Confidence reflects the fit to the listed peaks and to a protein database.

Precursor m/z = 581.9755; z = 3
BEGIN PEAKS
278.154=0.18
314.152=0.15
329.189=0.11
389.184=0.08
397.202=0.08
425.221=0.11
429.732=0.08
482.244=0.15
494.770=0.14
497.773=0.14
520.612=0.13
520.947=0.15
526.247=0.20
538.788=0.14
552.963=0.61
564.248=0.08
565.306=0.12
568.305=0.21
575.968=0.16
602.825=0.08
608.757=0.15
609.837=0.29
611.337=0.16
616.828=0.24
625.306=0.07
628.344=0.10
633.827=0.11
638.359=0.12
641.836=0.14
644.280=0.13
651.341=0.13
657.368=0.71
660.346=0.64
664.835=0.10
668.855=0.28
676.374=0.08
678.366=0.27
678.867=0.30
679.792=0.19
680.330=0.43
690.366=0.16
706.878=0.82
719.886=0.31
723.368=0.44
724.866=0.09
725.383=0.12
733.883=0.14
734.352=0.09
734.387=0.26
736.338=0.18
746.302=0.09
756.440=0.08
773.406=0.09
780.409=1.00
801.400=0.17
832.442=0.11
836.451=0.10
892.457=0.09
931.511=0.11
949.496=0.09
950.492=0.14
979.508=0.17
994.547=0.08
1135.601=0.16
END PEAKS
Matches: {"SPFGHGLRPVDVGFMK": "99%"}
PTMs: none
Chemical formula: C80H122N22O20S
Error: +6.9 ppm
Share of listed intensity explained: 45%
Cleavage: one end was not made by the enzyme
Order not shown by the fragments: G6-R8, V10-V12, M15-K16
Peak identities: y2 = 278.15, y3 = 425.22, y4 = 482.24, y8 = 892.46, y11++ = 609.84, y12++ = 678.37, y13++ = 706.88, y14++ = 780.41, y14+++ = 520.61, y15+++ = 552.96, b4 = 389.18, b5 = 526.25, b9 = 949.50, b13++ = 660.35, b14++ = 733.88, b3-H2O = 314.15, b13-H2O++ = 651.34, b14-H2O++ = 724.87, p-H2O+++ = 575.97, y14+++ iso1 = 520.95, y12++ iso1 = 678.87

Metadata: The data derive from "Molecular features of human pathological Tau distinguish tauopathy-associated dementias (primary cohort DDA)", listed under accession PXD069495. The sample was taken from Homo sapiens. Sample conditions: material: cerebral cortex; clinical group: chronic traumatic encephalopathy; extract: sarkosyl-insoluble fraction. The proteins underwent trypsin digestion. Instrument for these spectra: timsTOF Pro.